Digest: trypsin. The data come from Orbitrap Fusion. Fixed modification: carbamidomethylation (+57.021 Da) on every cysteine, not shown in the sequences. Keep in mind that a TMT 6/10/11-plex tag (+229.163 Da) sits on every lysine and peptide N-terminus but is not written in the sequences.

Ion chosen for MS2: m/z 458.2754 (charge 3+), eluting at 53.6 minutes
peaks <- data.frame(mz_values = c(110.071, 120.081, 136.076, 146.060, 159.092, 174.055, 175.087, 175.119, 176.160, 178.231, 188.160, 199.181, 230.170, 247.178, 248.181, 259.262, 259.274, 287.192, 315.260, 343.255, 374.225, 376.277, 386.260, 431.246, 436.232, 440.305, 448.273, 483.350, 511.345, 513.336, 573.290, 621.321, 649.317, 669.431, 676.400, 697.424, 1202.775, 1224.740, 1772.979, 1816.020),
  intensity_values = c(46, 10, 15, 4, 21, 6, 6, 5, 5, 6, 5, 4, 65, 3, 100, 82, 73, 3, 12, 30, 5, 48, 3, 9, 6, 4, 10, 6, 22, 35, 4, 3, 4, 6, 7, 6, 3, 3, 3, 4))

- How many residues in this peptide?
  Its length is 7 residues.

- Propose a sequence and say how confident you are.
  - IPAWYHK (0.99)

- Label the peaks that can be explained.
  imm. H at 110.07; imm. Y at 136.08; imm. W at 159.09; intact tag at 230.17; a1 at 315.26; b1 at 343.26; y1 at 376.28; b2 at 440.31; a3 at 483.35; b3 at 511.35; y2 at 513.34; a4 at 669.43; y3 at 676.40; b4 at 697.42